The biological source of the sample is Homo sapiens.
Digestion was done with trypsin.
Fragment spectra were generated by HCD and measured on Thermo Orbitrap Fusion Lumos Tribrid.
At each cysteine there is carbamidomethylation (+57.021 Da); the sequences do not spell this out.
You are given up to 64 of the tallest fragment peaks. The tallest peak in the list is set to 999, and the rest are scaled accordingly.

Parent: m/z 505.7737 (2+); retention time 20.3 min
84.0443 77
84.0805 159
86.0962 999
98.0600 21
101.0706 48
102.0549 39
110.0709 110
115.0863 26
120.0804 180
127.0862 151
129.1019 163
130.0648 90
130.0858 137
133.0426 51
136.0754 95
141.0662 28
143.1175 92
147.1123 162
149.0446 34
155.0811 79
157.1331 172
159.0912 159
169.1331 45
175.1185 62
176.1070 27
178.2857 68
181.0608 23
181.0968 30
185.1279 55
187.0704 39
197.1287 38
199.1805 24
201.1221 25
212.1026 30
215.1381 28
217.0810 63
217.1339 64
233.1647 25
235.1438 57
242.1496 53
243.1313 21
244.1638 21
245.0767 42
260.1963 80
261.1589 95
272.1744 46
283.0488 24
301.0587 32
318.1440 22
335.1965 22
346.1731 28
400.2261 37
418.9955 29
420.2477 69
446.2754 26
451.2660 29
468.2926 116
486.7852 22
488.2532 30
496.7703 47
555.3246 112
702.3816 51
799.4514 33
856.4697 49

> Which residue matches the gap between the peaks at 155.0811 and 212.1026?
The spacing comes out at 57.0215. That corresponds to glycine (G), residue mass 57.0215.

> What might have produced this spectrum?
GPGPFSPPVR
How sure: 0.99
Not ruled out: nothing close

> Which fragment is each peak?
120.0804 (imm(F)), 127.0862 (a2), 155.0811 (b2), 175.1185 (y1), 212.1026 (b3), 400.2261 (y7(2+)), 451.2660 (y4-NH3), 468.2926 (y4), 496.7703 (precursor-H2O(2+)), 555.3246 (y5), 799.4514 (y7), 856.4697 (y8)

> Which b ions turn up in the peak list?
b2 and b3.

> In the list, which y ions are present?
y1, y4, y5, y7 and y8.

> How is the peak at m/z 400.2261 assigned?
m/z 400.2261 = y7(2+); the last 7 residues (PFSPPVR), charge 2+.

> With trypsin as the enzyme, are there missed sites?
None present.